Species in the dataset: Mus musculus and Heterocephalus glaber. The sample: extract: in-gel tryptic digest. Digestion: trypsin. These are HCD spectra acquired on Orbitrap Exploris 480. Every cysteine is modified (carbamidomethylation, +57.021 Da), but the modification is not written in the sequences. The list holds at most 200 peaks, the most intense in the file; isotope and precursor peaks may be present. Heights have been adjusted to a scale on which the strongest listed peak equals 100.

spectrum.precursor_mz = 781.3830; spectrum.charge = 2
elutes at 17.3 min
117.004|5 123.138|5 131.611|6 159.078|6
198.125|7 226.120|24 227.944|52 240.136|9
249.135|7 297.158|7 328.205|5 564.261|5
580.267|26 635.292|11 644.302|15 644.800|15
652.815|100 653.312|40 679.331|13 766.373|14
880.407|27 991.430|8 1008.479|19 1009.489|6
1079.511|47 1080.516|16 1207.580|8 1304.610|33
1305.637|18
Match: ASVPQAQNSVSSGSSR
How sure: very high, 99%
PTMs: none
Cleavages seen: 9 of 15
From protein: Podocin (Stoml2, A0AAX6SEC2)
Location: 327-342
Organism: Heterocephalus glaber
Neutral mass: 1560.751 Da
Order not fixed by the main ion series: A1-S2, S11-R16
Fragment matches:
580.267 → y6
679.331 → y7
766.373 → y8
880.407 → y9
1008.479 → y10
1079.511 → y11
1207.580 → y12
1304.610 → y13
652.815 → y13²⁺
159.078 → b2
991.430 → y10-NH3
644.302 → y13-NH3²⁺
240.136 → b3-H2O
198.125 → internal PQ-CO
226.120 → internal PQ
297.158 → internal PQA
644.800 → y13-NH3²⁺ 13C
653.312 → y13²⁺ 13C
1009.489 → y10 13C
1080.516 → y11 13C